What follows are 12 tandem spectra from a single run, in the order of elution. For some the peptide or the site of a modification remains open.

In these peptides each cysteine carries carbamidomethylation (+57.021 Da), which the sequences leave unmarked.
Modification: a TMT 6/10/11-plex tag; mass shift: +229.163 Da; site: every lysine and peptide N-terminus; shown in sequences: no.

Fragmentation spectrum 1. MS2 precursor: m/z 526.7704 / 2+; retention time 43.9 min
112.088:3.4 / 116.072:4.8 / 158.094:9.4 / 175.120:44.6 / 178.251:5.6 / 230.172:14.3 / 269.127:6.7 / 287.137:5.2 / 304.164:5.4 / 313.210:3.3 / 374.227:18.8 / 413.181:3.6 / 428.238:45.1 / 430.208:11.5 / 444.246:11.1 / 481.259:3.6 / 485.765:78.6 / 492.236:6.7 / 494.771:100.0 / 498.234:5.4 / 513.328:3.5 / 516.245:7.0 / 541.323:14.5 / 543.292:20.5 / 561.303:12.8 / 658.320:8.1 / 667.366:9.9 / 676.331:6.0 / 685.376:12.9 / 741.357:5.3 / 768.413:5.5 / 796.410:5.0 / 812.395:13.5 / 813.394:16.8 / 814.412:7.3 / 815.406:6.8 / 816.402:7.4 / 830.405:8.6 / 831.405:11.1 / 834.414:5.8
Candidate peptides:
1) M[+15.9949]TVDGER [60%]
Neutral mass: 1051.526 Da
Peaks accounted for:
| m/z | ion |
|---|---|
| 112.088 | imm R-NH3 |
| 158.094 | y_1-NH3 |
| 175.120 | y_1 |
| 230.172 | cleaved tag |
| 287.137 | y_2-NH3 |
| 304.164 | y_2 |
| 494.771 | prec-CH4SO²⁺ |
| 658.320 | y_6-H2O |
| 676.331 | y_6 |
| 685.376 | b_5-CH4SO |
| 814.412 | b_6-CH4SO |

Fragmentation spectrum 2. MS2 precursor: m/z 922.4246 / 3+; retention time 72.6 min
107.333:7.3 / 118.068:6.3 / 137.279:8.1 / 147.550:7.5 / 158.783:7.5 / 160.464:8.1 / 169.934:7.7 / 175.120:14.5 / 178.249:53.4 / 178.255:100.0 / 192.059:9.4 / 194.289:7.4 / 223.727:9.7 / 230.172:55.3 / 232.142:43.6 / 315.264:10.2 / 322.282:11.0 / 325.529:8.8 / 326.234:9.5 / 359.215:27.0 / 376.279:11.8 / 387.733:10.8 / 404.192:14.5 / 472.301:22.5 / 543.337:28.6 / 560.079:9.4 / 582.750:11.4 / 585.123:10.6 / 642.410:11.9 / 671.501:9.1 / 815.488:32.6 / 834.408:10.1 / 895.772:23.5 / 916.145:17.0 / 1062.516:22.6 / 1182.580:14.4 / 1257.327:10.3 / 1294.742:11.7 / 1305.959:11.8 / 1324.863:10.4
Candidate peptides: unidentified
Neutral mass: 2764.252 Da

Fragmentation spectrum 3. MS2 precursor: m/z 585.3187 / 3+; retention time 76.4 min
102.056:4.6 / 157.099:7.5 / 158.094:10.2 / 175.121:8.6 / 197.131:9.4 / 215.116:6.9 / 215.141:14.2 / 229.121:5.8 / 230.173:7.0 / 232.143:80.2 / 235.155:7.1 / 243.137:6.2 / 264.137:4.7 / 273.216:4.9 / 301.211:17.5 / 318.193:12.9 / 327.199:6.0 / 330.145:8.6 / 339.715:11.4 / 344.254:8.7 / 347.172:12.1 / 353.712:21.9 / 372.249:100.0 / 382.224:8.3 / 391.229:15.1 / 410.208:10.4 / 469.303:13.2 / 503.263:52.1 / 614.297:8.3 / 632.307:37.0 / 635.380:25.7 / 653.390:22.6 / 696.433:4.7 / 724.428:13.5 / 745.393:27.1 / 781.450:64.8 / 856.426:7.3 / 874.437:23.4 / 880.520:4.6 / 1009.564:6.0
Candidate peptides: no confident match
Neutral mass: 1752.934 Da

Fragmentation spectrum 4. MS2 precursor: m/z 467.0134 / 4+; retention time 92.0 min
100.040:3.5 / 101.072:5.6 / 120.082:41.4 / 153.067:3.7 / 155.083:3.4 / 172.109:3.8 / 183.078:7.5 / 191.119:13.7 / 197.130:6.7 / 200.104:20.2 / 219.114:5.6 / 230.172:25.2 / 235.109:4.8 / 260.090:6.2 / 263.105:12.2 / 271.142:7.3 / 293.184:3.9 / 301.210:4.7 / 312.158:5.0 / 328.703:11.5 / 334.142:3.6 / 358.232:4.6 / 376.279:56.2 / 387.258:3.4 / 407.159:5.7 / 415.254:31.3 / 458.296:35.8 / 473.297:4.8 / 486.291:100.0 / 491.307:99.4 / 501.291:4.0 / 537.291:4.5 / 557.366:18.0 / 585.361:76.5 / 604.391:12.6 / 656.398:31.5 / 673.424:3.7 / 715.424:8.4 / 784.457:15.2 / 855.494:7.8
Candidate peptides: no confident match
Neutral mass: 1864.024 Da

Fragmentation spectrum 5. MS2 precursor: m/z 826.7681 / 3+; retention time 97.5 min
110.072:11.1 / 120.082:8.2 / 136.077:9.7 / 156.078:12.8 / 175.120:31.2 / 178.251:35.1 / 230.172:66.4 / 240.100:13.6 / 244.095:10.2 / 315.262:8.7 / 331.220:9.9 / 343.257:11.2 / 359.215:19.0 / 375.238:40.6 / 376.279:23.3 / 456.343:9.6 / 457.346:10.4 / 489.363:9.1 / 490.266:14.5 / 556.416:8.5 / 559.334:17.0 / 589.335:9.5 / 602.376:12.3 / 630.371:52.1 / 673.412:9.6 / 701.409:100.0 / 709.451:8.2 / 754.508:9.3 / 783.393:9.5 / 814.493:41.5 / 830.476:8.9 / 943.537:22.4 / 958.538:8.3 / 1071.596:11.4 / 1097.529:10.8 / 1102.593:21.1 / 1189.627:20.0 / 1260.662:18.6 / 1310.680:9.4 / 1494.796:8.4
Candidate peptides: not identified
Neutral mass: 2477.282 Da

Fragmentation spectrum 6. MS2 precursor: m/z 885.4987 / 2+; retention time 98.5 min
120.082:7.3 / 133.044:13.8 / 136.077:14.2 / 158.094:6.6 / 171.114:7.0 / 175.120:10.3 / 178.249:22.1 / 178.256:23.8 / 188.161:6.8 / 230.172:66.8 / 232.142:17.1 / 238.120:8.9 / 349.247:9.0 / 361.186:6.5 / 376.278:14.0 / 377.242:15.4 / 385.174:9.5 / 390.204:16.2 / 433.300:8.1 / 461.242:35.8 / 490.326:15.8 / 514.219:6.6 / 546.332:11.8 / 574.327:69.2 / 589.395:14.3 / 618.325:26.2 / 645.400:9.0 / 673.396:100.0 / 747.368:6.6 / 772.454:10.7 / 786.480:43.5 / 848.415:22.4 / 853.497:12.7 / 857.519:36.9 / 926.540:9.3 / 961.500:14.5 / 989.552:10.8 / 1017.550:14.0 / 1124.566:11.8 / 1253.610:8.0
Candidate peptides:
1) FLVIETEEM[+15.9949]GK [65%]
Neutral mass: 1768.983 Da
Peaks accounted for:
| m/z | ion |
|---|---|
| 120.082 | imm F |
| 230.172 | cleaved tag |
| 349.247 | a_1 |
| 376.278 | y_1 |
| 377.242 | b_1 |
| 433.300 | y_2 |
| 490.326 | b_2 |
| 589.395 | b_3 |
| 853.497 | prec-CH4SO²⁺ |
Apparently also in the isolation window: CALVIACPTGEEYLTEGTVEGR, 3+, precursor 885.44. Ions: y_1 175.120, y_2 232.142, y_3 361.186, b_2 461.242, b_3 574.327, y_6 618.325, b_4 673.396, y_7 747.368, b_5 786.480, y_8 848.415, b_6 857.519, y_9 961.500, b_7 1017.550, y_10 1124.566, y_11 1253.610

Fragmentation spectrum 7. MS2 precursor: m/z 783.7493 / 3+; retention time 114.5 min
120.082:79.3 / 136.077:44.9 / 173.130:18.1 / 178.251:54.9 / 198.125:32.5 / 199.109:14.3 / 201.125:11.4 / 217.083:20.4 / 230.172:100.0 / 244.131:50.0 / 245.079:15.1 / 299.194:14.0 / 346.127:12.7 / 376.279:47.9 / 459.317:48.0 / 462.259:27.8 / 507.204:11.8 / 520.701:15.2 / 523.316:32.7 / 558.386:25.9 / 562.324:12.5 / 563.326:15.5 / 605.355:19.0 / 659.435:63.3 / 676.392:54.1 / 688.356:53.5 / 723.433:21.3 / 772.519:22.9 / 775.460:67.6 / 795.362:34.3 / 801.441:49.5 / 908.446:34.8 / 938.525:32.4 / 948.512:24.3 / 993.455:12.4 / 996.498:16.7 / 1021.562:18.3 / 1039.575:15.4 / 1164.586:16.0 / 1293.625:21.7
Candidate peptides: not identified
Neutral mass: 2348.226 Da

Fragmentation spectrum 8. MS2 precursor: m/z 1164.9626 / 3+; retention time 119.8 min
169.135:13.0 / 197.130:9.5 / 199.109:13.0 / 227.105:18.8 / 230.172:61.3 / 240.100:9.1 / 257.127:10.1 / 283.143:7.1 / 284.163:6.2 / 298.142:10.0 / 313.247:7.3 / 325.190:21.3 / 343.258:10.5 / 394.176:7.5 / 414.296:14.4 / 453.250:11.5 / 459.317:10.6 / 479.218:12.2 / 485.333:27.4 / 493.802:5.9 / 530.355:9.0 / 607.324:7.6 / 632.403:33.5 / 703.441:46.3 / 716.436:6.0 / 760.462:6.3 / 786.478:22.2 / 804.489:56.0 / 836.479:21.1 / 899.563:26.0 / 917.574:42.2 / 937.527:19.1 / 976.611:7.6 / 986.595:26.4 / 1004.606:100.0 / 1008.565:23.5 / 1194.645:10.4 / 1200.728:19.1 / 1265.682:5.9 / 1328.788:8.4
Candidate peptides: not identified
Neutral mass: 3491.866 Da

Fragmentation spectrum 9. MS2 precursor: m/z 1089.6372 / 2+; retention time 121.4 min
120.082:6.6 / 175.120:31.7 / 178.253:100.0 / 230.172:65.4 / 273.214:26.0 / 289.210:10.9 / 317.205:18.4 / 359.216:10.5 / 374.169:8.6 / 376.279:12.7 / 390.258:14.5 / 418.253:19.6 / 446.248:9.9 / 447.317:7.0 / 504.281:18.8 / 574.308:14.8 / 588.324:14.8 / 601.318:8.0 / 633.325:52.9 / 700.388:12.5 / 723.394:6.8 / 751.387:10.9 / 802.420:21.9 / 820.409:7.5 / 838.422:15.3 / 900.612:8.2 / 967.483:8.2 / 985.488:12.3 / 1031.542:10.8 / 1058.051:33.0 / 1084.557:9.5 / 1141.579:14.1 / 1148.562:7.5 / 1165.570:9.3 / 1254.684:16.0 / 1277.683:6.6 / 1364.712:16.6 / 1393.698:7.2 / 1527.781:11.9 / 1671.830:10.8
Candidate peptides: not identified
Neutral mass: 2177.260 Da

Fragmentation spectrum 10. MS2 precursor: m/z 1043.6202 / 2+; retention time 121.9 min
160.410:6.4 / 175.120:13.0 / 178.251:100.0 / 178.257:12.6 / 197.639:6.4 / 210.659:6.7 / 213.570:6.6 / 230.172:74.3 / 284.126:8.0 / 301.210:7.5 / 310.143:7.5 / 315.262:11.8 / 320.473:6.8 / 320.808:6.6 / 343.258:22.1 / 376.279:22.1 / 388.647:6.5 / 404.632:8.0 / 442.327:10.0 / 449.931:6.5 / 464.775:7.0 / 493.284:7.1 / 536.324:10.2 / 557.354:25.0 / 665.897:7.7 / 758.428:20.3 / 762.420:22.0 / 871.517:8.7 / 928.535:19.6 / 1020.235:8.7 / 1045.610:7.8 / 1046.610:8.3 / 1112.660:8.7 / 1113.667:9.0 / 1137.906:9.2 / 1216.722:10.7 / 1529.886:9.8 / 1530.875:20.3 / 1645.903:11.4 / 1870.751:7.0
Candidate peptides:
1) LVDSNLGIAIVPETFIR [99%]
Calculated monoisotopic mass: 2085.2037 Da
Neutral mass: 2085.226 Da
Peaks accounted for:
| m/z | ion |
|---|---|
| 175.120 | y_1 |
| 230.172 | cleaved tag |
| 315.262 | a_1 |
| 343.258 | b_1 |
| 442.327 | b_2 |
| 536.324 | y_4 |
| 557.354 | b_3 |
| 758.428 | b_5 |
| 762.420 | y_6 |
| 871.517 | b_6 |
| 928.535 | b_7 |
| 1045.610 | y_9 |
| 1046.610 | y_9 M+1 |
| 1112.660 | b_9 |
| 1113.667 | b_9 M+1 |
| 1529.886 | y_14 |

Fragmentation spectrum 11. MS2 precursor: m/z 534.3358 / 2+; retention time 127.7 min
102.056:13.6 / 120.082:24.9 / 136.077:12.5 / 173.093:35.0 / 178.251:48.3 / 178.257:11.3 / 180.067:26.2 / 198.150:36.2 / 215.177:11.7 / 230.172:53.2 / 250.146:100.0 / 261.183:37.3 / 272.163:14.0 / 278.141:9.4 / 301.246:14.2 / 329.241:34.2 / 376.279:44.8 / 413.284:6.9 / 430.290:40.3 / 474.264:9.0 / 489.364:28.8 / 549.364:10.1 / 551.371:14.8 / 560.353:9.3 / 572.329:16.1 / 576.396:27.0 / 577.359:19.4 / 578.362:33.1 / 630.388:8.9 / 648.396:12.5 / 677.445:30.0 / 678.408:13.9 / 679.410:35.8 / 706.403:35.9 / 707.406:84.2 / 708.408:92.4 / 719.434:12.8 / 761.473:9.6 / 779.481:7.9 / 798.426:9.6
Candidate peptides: no confident match
Neutral mass: 1066.657 Da

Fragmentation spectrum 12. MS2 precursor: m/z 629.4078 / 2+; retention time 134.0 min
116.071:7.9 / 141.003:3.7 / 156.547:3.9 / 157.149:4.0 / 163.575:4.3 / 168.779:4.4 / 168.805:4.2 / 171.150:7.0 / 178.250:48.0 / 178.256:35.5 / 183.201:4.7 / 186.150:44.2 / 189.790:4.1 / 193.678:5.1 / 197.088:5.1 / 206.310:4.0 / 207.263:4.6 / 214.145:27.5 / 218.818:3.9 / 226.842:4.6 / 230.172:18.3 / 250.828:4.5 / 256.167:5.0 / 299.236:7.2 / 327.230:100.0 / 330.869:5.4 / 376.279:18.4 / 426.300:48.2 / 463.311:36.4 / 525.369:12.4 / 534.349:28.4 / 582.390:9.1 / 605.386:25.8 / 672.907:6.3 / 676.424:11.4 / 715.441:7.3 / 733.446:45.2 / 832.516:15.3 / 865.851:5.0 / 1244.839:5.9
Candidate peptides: unassigned
Neutral mass: 1256.801 Da

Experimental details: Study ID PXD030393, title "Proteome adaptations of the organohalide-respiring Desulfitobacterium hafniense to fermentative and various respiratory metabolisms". Species: Desulfitobacterium hafniense DCB-2. Enzymatic digestion was performed using trypsin. Precursors were fragmented using HCD; instrument: Orbitrap Fusion Lumos.